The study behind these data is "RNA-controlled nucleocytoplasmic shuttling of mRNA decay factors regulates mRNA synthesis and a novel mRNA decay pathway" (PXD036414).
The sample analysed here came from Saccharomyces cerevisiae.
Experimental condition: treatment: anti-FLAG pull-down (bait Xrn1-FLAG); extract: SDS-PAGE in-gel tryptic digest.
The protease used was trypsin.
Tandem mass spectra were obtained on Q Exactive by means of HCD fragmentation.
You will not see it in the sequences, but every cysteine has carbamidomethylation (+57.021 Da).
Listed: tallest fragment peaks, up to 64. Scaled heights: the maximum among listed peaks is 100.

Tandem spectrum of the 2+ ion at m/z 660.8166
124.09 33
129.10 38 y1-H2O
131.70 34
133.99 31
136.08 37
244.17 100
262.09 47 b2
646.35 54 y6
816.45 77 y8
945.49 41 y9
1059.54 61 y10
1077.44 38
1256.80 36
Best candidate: NM[Oxidation]NEGLATNVNK
Estimated probability: 90%
Monoisotopic mass: 1319.6140 Da
Precursor mass error: +3.5 ppm
Cleavages seen: 4 of 11
Protein: Nucleoporin NIC96 (NIC96, P34077)
Measured neutral mass: 1319.619 Da
Stretches of unproven order: N1-M2, G5-L6, A7-K12